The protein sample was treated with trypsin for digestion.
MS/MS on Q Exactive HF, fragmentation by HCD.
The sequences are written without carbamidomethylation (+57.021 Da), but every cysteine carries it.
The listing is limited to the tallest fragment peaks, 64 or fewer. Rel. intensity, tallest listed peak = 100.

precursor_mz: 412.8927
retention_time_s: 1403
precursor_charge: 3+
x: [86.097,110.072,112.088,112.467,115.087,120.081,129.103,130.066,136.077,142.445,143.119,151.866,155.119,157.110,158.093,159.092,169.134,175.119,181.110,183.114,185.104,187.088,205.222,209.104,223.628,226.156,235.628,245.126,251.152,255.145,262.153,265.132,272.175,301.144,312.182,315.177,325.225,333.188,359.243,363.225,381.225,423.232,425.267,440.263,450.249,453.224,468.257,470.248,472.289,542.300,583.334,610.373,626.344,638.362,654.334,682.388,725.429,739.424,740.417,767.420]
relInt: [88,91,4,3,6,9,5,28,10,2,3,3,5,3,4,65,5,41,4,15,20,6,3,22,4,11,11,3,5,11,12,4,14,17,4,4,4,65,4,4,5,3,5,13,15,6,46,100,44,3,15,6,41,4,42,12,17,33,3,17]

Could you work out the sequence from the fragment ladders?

The neutral mass of the precursor (m/z 412.8927, 3+) is 1235.656 Da.

y ions, from the C-terminus, starting at water plus a proton (19.018):
y1 175.119: +156.101 = R
y2 262.153: +87.034 = S
y3 333.188: +71.035 = A
y4 470.248: +137.060 = H
y5 583.334: +113.086 = L/I
How far from the last y ion to MH+? 653.33 = a gap that this step does not resolve

Start at 1.007 (a proton) and follow the b series from the N-terminus:
b? 185.104: +184.097 = a gap that fits P + S (order open)
b? 381.225: +196.121 = a gap that fits P + V (order open)
b? 468.257: +87.032 = S
b? 654.334: +186.077 = W
b? 767.420: +113.086 = L/I

So far the sequence reads [184.097][196.121]SWLHASR, with masses in place of the unread parts. L stands for leucine or isoleucine, which have the same mass.

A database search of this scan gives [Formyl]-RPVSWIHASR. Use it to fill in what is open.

184.097: [Formyl]-R, 184.096 by calculation
196.121: PV, 196.121 by calculation
Peptide mass: 1235.652 Da (calculated).

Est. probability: 0.85
Annotated peaks:
86.10: L/I immonium
110.07: H immonium
112.09: R-NH3 immonium
157.11: a1
158.09: y1-NH3
159.09: W immonium
175.12: y1
181.11: int(HA-CO)
185.10: b1
209.10: int(HA)
235.63: y4++
245.13: y2-NH3
251.15: int(IH)
262.15: y2
265.13: b2-NH3
315.18: y3-H2O
333.19: y3
381.23: b3
440.26: a4
450.25: b4-H2O
453.22: y4-NH3
468.26: b4
470.25: y4
583.33: y5
626.34: a5
654.33: b5
739.42: a6
767.42: b6